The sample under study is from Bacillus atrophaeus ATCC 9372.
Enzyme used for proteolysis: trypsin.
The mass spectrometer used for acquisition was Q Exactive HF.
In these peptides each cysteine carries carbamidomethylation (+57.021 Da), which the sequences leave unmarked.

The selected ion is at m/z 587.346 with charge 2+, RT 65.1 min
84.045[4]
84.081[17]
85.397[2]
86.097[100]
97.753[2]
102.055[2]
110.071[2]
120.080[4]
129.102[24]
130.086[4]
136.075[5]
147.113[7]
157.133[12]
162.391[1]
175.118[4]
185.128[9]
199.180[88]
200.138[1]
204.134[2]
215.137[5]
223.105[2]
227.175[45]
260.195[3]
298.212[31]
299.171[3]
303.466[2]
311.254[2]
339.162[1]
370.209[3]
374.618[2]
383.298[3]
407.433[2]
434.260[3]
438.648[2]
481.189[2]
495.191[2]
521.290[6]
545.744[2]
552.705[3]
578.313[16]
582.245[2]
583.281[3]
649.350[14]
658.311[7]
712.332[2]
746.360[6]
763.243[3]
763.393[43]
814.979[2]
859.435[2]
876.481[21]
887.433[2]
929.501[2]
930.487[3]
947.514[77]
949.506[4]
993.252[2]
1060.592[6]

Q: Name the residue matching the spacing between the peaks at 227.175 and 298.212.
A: Between the peaks lies a gap of 71.037, matching alanine (A), for which the residue mass is 71.037.

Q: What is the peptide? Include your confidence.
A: {"IIAINAGSSSLK": "99%"}

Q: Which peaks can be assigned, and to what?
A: 86.10 (imm. L/I), 199.18 (a2), 947.51 (y10), 227.18 (b2), 763.39 (y8), 298.21 (b3), 129.10 (y1-H2O), 876.48 (y9), 84.08 (imm. K-NH3), 578.31 (y6), 649.35 (y7), 157.13 (int IA-CO), 185.13 (int IA), 147.11 (y1), 746.36 (y8-NH3), 1060.59 (y11), 521.29 (y5), 130.09 (y1-NH3), 260.20 (y2), 434.26 (y4), 370.21 (int AINA), 930.49 (y10-NH3), 299.17 (int AIN), 929.50 (y10-H2O)

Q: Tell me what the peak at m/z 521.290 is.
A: Peak m/z 521.290 -> y5: the last 5 residues (SSSLK), charge 1+.